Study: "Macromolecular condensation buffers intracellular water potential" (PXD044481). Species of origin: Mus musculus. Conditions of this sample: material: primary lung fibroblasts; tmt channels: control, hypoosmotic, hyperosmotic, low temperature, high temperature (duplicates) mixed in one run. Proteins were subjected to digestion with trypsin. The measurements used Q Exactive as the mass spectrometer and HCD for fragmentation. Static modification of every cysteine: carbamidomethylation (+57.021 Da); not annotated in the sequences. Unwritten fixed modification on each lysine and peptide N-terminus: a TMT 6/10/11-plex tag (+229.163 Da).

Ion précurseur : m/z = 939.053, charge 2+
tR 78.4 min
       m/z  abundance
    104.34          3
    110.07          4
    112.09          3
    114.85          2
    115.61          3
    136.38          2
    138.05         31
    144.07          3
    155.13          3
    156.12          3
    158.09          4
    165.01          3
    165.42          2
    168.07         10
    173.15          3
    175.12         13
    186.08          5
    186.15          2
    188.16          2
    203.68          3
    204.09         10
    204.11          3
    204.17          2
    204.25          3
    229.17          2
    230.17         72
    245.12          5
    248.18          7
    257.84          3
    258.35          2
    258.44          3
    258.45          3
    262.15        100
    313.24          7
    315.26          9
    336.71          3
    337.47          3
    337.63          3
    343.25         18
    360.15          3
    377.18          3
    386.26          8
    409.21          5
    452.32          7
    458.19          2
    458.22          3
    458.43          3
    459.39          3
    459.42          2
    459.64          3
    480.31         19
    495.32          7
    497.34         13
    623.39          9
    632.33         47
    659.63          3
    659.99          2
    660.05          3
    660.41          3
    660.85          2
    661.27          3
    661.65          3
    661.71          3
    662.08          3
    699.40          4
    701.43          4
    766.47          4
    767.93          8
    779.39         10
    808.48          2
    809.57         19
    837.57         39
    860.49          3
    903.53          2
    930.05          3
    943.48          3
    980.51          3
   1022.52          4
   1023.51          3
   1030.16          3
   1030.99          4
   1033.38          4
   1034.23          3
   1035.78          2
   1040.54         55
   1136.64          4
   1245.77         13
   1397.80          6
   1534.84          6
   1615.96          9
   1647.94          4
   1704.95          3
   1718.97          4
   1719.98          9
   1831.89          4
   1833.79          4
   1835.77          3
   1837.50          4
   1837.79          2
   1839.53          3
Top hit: LHKPPVDVGVDSR 0.99
Modified residues: only the fixed ones | Elemental formula: C78[13C]8H143N21[15N]2O23 | Theoretical neutral mass: 1876.0936 Da | Cleavages seen: 9 of 12 | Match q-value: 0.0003 | Protein: Monocarboxylate transporter 4 (Slc16a3, P57787) | Location: 434-446 | Observed mass: 1876.091 Da | Residues whose order the peaks leave open: P5-D7, V8-G9
Fragment matches:
| m/z | ion |
|---|---|
| 110.07 | immonium H |
| 112.09 | immonium R-NH3 |
| 158.09 | y(1)-NH3 |
| 175.12 | y(1) |
| 230.17 | whole tag |
| 245.12 | y(2)-NH3 |
| 262.15 | y(2) |
| 315.26 | a(1) |
| 343.25 | b(1) |
| 360.15 | y(3)-NH3 |
| 377.18 | y(3) |
| 409.21 | int. PPVD |
| 452.32 | a(2) |
| 480.31 | b(2) |
| 495.32 | int. HK |
| 623.39 | b(7)(2+) |
| 632.33 | y(6) |
| 699.40 | y(11)(2+) |
| 701.43 | b(9)(2+) |
| 767.93 | y(12)(2+) |
| 808.48 | b(11)(2+) |
| 809.57 | a(3) |
| 837.57 | b(3) |
| 930.05 | parent-H2O(2+) |
| 943.48 | y(9) |
| 1022.52 | y(10)-H2O |
| 1023.51 | y(10)-NH3 |
| 1040.54 | y(10) |
| 1245.77 | b(7) |
| 1397.80 | y(11) |
| 1534.84 | y(12) |
| 1615.96 | b(11) |